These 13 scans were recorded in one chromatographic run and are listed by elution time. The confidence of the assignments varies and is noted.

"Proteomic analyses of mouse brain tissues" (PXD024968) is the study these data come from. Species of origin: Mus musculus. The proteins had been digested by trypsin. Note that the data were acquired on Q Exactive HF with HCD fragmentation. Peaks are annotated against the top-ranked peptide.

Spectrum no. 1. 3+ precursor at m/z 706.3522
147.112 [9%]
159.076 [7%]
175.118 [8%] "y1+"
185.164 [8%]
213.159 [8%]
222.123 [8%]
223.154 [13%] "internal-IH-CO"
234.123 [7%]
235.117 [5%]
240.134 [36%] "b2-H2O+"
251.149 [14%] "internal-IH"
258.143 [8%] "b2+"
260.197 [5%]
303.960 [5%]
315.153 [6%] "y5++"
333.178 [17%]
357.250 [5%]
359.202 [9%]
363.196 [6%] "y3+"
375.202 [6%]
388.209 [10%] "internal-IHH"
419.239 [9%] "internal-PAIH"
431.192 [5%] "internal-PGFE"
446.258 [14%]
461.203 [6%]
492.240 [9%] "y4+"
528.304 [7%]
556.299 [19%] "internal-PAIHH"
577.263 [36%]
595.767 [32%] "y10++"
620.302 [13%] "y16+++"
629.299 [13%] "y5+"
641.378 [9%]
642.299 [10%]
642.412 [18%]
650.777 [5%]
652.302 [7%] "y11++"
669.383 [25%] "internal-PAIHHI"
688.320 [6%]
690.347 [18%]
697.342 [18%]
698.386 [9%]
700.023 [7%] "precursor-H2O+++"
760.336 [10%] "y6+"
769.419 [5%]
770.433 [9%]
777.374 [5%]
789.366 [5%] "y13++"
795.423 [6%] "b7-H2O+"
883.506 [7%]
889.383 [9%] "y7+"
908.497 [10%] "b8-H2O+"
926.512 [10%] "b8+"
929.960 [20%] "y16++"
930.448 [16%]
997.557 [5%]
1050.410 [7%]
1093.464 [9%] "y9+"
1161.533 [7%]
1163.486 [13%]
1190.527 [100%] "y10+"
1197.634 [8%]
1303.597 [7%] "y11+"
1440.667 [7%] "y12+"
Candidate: EKPAIHHIPGFEMHETSR with an M+1 precursor (99%)
PTMs: none
Theoretical neutral mass: 2115.0320 Da
Protein match: Dysferlin (Dysf, Q9ESD7)
Protein positions: 1290-1307
Taxon: Mus musculus

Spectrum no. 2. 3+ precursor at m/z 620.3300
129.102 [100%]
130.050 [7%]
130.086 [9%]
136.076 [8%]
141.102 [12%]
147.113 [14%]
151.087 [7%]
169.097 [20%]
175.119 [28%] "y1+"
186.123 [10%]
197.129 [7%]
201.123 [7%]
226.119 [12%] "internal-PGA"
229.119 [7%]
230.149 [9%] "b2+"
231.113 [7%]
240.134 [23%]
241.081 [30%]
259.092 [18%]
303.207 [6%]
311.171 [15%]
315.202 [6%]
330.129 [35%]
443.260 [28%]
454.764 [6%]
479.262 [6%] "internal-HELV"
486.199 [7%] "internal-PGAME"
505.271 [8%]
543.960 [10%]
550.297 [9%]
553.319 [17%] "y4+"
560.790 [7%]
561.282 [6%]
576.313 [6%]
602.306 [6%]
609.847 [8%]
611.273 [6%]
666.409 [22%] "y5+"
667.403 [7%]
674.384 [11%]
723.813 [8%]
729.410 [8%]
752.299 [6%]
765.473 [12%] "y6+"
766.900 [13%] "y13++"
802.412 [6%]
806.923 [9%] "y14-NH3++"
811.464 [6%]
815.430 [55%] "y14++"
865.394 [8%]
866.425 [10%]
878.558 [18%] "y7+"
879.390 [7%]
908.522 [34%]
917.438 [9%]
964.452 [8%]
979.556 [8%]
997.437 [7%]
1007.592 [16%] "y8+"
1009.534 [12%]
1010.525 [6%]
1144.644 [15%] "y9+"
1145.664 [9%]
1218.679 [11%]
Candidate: KTPGAMEHELVLHQLR (90%)
PTMs: none
Theoretical neutral mass: 1857.9883 Da

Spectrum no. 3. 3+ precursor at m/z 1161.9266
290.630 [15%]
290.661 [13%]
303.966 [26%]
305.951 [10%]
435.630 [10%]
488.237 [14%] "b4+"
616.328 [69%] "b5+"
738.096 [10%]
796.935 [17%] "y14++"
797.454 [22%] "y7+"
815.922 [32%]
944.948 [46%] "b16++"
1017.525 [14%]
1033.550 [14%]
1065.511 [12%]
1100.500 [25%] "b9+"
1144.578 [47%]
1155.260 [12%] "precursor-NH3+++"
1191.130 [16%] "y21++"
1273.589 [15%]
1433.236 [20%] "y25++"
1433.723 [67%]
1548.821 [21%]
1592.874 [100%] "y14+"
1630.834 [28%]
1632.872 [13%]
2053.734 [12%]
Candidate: KTEEKPEEEPAPEEHKPQSLQELVSHTVVR with an M+3 precursor (60%)

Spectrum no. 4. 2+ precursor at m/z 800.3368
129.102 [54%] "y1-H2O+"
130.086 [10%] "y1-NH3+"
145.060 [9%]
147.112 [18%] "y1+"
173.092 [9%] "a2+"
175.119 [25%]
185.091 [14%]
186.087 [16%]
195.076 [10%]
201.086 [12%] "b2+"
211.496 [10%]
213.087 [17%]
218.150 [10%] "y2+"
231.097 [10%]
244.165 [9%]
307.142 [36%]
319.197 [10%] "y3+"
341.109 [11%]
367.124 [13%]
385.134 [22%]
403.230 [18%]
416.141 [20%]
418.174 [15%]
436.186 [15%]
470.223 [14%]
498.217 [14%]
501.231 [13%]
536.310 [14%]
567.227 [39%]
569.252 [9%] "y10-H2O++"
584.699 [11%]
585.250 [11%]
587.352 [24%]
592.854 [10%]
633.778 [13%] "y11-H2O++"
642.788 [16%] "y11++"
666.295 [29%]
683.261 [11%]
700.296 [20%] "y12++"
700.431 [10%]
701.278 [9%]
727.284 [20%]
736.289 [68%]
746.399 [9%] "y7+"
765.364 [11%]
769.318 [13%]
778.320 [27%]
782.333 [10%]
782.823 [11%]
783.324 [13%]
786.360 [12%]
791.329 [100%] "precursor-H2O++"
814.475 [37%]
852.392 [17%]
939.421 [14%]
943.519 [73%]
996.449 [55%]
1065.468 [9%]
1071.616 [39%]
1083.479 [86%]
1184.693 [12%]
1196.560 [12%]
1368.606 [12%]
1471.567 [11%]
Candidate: AEDEEEINAELTAK with a calcium ion in place of two protons (+37.947 Da); the site is not settled (40%)

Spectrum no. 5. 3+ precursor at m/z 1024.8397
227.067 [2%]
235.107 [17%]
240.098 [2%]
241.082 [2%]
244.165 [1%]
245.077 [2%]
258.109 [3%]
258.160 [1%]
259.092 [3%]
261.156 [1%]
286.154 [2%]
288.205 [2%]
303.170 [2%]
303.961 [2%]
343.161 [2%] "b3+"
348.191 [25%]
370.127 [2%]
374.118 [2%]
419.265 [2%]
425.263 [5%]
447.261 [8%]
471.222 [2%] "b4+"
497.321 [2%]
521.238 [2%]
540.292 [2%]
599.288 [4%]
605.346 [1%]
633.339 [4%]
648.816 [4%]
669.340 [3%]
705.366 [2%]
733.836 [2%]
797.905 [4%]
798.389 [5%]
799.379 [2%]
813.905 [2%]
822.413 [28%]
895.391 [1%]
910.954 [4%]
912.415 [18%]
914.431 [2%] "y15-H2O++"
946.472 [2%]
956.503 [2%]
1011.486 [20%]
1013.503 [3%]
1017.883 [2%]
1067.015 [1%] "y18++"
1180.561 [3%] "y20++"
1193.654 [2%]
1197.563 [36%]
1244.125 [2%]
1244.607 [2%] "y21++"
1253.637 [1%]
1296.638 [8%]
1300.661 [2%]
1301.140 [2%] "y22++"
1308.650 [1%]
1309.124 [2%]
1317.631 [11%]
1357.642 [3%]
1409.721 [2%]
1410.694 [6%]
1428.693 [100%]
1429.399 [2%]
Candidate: NDLQLQVQAESENLLDAEERC(cam)DQLIK with an M+1 precursor (60%)

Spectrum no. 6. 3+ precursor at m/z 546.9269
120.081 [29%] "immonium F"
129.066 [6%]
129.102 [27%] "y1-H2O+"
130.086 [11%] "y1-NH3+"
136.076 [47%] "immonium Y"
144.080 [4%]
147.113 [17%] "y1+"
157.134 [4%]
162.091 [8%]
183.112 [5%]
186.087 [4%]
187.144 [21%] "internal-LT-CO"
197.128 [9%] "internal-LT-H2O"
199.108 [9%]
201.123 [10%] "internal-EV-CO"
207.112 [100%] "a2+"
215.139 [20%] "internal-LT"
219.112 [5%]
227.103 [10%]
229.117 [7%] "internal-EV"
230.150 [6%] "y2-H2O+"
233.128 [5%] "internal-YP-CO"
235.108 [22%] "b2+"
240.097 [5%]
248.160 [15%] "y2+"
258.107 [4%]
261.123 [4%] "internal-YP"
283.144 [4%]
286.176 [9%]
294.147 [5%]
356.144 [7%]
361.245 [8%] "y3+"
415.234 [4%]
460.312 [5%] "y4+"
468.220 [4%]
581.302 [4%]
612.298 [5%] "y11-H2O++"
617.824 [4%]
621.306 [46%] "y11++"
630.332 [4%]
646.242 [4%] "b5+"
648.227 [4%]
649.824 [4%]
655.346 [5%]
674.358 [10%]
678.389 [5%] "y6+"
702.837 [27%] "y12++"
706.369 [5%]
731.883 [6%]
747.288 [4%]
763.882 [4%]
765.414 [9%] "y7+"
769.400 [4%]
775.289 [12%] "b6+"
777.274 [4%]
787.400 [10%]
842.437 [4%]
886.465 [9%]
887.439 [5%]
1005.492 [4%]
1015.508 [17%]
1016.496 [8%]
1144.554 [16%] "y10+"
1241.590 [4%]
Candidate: SFYPEEVSSMVLTK and a sodium ion in place of a proton (+21.982 Da), position not fixed by the fragments (90%)
Protein match: Heat shock cognate 71 kDa protein (Hspa8, P63017)
Protein positions: 113-126
Taxon: Mus musculus

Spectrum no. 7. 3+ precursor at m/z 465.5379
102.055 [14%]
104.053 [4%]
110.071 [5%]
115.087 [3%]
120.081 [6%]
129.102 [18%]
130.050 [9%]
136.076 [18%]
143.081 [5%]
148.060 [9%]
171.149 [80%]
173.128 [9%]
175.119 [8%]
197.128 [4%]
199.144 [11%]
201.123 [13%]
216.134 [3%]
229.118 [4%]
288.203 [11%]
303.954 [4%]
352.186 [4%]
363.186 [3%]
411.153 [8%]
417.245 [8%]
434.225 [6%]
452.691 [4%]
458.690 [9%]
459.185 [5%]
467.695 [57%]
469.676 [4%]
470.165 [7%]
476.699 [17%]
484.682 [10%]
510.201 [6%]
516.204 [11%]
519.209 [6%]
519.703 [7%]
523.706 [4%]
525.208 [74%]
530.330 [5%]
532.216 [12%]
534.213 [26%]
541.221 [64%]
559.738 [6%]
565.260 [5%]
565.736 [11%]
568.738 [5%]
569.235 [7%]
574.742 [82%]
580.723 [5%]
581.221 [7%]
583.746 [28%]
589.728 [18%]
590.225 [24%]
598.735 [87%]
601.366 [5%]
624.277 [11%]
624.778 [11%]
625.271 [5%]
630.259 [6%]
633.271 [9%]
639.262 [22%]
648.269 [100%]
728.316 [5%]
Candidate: unassigned

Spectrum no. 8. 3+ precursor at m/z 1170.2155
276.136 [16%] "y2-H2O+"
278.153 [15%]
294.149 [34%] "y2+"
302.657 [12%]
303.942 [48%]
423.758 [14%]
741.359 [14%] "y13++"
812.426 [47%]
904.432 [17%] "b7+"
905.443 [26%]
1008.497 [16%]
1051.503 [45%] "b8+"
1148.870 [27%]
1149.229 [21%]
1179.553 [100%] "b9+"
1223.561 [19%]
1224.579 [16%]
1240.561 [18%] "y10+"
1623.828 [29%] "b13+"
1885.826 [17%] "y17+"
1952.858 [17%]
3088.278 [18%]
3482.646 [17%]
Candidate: FRC(cam)PETLFQPSFIGMESAGIHETTYN(deam)SIM(ox)K (40%); or FRC(cam)PETLFQPSFIGM(ox)ESAGIHETTYN(deam)SIMK (10%)
Positional isomers that this scan does not fully resolve.

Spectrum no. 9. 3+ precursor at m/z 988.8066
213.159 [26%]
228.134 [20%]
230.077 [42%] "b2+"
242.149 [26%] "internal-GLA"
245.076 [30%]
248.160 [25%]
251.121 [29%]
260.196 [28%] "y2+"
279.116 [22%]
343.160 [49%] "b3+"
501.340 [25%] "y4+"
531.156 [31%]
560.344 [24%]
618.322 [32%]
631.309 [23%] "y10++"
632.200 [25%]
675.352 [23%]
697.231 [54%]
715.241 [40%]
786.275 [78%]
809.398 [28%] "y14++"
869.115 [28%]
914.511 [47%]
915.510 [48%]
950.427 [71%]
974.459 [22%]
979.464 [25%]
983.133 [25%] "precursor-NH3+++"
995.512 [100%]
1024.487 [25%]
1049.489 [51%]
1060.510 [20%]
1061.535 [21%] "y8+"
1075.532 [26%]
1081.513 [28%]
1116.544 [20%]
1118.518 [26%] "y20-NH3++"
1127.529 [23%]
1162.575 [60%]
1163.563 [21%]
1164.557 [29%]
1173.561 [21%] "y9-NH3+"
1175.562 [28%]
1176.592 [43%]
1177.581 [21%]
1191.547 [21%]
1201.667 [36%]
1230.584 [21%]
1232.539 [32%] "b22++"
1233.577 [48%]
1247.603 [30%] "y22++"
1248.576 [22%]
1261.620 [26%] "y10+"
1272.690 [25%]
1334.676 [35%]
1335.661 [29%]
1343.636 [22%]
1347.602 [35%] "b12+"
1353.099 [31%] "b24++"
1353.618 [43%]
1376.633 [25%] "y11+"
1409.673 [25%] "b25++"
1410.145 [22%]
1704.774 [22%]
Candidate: NDLQLQVQAEADGLADAEERC(cam)DQLIK, carrying a sodium ion in place of a proton (+21.982 Da) at an undetermined site (40%)

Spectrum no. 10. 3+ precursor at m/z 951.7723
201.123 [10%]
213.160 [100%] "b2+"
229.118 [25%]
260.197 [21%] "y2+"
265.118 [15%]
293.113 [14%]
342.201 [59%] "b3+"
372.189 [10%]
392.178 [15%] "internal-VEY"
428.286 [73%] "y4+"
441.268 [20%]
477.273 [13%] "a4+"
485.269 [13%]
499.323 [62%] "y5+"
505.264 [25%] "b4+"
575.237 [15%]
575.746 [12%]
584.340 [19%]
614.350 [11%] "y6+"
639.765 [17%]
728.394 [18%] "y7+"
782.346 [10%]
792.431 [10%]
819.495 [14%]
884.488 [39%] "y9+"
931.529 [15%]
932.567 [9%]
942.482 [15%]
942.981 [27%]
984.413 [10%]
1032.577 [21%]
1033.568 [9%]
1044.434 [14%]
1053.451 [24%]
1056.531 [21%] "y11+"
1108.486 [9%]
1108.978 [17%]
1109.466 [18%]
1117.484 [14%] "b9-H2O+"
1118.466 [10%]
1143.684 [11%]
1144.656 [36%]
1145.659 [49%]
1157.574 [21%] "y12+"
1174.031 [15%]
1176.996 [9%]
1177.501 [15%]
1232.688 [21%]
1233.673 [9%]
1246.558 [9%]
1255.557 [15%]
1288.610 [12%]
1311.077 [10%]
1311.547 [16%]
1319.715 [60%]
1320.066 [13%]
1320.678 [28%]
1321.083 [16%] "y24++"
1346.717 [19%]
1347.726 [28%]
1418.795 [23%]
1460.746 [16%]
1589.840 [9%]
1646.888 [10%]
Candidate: IVEYLQSYDEITAM(ox)TGDGVNDAPALK + an aluminium ion in place of three protons (+23.958 Da) (site open) (40%)

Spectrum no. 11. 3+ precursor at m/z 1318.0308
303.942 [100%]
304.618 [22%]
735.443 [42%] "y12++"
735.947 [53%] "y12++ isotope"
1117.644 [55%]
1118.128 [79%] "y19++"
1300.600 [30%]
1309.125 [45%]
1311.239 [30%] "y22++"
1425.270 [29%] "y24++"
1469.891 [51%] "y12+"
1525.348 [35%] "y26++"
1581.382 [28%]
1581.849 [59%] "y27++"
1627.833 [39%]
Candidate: DGSASGTTLLEALDC(cam)ILPPTR(cit)PTDKPLRLPLQDVYK (20%); or DGSASGTTLLEALDC(cam)ILPPTRPTDKPLRLPLQ(deam)DVYK (10%)
Positional isomers that this scan does not fully resolve.

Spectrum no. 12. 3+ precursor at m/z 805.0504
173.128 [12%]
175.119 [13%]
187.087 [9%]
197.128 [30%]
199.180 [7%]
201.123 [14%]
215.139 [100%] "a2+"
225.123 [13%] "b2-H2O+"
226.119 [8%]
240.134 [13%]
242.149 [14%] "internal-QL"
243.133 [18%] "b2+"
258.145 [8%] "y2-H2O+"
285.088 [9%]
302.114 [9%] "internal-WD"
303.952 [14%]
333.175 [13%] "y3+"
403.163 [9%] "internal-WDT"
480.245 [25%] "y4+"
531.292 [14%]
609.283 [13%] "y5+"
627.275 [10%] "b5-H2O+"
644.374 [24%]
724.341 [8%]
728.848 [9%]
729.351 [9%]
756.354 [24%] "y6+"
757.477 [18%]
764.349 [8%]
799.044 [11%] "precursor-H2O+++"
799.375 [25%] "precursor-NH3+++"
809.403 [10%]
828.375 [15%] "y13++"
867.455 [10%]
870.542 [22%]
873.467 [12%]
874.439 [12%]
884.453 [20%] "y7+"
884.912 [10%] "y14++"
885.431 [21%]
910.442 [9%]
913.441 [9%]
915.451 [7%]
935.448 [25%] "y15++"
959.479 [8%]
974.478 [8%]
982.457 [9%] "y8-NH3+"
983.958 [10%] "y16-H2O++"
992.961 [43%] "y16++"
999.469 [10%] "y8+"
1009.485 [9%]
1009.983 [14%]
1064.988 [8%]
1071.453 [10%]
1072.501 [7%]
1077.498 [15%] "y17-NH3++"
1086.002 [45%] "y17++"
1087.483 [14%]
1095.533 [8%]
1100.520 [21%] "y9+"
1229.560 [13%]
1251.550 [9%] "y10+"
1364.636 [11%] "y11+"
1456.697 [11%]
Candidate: ELWDTLYQLETDKFEFGEK, carrying a sodium ion in place of a proton (+21.982 Da) at an undetermined site (90%)
Protein match: Troponin T, fast skeletal muscle (Tnnt3, Q9QZ47)
Protein positions: 216-234
Taxon: Mus musculus

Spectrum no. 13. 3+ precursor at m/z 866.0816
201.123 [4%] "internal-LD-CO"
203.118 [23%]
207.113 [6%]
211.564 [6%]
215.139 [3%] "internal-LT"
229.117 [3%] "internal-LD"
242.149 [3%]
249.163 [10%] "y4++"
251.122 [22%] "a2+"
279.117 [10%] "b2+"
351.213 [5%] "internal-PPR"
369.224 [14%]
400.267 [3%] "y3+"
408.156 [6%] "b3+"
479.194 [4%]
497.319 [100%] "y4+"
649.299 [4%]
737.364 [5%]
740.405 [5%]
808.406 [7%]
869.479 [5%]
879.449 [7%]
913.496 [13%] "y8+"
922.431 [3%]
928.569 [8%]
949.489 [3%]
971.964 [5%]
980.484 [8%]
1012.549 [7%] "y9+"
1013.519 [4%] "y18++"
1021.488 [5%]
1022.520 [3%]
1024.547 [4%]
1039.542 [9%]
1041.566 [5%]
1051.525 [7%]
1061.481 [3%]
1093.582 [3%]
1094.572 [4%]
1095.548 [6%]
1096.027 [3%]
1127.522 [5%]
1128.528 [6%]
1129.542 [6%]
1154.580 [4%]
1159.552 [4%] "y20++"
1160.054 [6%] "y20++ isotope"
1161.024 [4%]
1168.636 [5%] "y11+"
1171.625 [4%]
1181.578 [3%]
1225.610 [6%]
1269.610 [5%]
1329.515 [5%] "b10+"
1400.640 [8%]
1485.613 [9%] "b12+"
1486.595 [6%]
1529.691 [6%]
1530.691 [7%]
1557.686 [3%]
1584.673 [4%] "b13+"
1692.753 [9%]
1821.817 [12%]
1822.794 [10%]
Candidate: FMEYEMDLTFVGVVGMLDPPRK with a sodium ion in place of a proton (+21.982 Da) (unlocalised) (40%)